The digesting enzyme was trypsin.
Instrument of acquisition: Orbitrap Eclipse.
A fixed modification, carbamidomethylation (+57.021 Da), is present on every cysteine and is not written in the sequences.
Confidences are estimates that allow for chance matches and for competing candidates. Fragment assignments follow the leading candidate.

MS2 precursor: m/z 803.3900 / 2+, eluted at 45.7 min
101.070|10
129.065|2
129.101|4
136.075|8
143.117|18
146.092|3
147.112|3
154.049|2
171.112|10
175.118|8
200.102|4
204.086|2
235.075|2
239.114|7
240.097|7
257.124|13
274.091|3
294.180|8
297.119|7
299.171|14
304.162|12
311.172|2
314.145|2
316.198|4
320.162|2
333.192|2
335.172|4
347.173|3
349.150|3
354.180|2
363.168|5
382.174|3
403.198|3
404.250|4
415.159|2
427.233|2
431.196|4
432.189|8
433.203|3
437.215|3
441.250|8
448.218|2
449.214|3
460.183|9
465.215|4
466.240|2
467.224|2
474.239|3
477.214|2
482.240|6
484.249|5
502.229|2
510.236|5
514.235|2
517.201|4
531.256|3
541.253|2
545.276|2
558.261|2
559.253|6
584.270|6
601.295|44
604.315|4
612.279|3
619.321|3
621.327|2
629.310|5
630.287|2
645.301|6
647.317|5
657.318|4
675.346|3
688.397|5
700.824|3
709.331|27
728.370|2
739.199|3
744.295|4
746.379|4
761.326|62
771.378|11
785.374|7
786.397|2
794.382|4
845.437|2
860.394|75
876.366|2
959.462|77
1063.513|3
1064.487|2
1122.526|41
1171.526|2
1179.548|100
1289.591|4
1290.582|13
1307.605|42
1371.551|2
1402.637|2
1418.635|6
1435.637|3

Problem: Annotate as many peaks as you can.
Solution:
ion	m/z
imm Q	101.070
imm Y	136.075
a2	143.117
b2	171.112
y1	175.118
QQ internal	257.124
b3	299.171
y2	304.162
QQG internal	314.145
GYV internal	320.162
QGY internal	349.150
b4	427.233
y3	433.203
QGYV internal	448.218
b5-H2O	466.240
b5-NH3	467.224
b5	484.249
y5-NH3	584.270
y5	601.295
a6	619.321
b6-H2O	629.310
b6-NH3	630.287
y11-H2O++	645.301
b6	647.317
y12-H2O++	709.331
b7-H2O	728.370
y6-NH3	744.295
b7	746.379
y6	761.326
precursor-H2O++	794.382
y7	860.394
y8	959.462
y9	1122.526
y10	1179.548
y11-H2O	1289.591
y11-NH3	1290.582
y11	1307.605
y12-NH3	1418.635

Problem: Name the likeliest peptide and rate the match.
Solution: GIQQGYVVCPAEER (99%)

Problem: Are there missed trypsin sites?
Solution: None.

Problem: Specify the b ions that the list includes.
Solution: b2, b3, b4, b5, b6 and b7.